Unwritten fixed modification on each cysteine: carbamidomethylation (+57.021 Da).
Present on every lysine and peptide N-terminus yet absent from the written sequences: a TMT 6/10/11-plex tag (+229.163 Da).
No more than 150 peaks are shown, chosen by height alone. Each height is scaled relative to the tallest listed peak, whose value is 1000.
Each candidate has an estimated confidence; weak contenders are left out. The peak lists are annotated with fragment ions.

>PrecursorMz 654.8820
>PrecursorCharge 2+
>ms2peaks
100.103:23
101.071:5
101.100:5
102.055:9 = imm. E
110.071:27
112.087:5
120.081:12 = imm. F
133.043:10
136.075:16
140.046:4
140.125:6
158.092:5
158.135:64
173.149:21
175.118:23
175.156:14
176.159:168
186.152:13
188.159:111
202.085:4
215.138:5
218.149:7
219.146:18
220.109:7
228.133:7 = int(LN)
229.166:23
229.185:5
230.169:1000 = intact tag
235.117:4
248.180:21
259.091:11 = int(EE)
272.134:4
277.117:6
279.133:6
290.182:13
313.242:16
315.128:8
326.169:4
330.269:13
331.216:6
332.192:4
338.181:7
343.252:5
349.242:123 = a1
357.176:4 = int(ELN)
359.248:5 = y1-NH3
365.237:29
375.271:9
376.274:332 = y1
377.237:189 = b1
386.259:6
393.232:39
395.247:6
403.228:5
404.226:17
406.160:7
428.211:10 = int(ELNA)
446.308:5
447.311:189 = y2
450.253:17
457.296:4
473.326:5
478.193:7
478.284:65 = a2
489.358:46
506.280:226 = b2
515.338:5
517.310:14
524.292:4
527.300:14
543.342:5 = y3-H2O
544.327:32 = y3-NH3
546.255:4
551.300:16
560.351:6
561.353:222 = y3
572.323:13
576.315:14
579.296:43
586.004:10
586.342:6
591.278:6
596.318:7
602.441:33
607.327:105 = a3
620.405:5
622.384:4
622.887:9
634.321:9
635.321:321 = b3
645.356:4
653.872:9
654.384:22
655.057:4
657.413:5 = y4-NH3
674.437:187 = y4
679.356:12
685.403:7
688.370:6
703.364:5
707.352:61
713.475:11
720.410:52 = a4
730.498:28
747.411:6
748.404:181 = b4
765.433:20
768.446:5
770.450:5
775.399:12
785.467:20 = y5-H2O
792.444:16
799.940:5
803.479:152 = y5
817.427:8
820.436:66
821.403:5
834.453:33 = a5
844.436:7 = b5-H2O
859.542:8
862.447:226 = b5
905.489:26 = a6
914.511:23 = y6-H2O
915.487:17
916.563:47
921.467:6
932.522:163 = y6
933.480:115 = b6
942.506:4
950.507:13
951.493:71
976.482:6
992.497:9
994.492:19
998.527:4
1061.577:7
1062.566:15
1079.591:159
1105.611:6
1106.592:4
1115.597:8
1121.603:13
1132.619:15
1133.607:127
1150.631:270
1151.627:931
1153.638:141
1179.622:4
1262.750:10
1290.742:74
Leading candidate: FEELNAK
Match confidence: high, 99%
Modified residues: only the fixed ones; Chemical formula: C54[13C]8H99N11[15N]2O17; Mass error: +0.3 ppm; Matched intensity: 54%; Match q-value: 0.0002; Protein: Endoplasmic reticulum chaperone BIP (NEMVEDRAFT_v1g216823, A7SSL5); Position in protein: 331-337

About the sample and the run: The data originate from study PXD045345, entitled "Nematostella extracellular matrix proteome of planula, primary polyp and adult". Sample from Nematostella vectensis. Cleavage enzyme: trypsin. Instrument = Q Exactive.